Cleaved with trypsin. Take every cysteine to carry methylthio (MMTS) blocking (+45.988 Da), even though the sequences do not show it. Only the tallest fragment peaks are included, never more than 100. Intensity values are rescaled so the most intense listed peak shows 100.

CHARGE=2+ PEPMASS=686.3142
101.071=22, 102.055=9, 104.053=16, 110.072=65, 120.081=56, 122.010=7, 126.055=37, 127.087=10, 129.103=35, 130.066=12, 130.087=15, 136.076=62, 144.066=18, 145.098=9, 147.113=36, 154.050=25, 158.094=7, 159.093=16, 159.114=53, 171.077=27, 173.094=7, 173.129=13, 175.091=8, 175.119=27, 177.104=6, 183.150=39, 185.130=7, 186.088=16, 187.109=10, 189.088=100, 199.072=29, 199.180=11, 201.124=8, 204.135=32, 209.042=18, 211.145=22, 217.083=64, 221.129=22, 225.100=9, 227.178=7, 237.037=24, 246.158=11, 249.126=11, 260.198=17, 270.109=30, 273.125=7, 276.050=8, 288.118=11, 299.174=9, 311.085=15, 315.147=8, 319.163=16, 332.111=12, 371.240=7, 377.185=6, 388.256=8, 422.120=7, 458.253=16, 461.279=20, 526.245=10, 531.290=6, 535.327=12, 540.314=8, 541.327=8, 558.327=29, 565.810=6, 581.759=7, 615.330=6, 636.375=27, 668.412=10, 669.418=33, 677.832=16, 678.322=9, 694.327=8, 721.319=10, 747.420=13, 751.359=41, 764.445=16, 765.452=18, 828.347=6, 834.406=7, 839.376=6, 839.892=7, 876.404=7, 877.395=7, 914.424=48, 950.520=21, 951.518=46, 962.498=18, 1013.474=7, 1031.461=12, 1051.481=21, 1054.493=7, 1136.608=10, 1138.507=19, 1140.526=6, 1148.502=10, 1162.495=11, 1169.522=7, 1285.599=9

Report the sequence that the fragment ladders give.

A precursor at m/z 686.3142 with charge 2+ means a neutral mass of 1370.614 Da.

The y series goes from the C-terminus, and its starting value is water plus a proton (19.018):
y1 147.113: +128.095 = K
y2 260.198: +113.085 = L/I
y3 388.256: +128.058 = Q
y4 535.327: +147.071 = F
y5 636.375: +101.048 = T
y6 764.445: +128.070 = Q
y7 950.520: +186.075 = W
End of the y ladder to MH+: 421.10 = a gap (residues unknown)

b series | from N-terminus | start H+ (1.007):
b2 237.037: +236.030 = a gap that could be C(+45.99) + S
b4 422.120: +185.083 = a gap that could be A + N, or G + Q

That gives <236.030><185.083>WQTFQLK; these steps do not settle the rest. Each L may be isoleucine.

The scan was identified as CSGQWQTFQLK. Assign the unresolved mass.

C[Methylthio]S weighs 236.029, for the gap of 236.030.
GQ weighs 185.080, for the gap of 185.083.
Whole peptide: calculated 1370.611 Da, measured 1370.614.

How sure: near certain
Assignments: {"imm Q": 101.071, "imm F": 120.081, "a(1)": 122.010, "y(1)-H2O": 129.103, "y(1)-NH3": 130.087, "y(1)": 147.113, "imm W": 159.093, "a(2)": 209.042, "b(2)": 237.037, "y(2)": 260.198, "b(3)-H2O": 276.050, "y(3)": 388.256, "b(4)": 422.120, "y(4)": 535.327, "y(5)": 636.375, "y(6)-NH3": 747.420, "y(6)": 764.445, "y(7)": 950.520}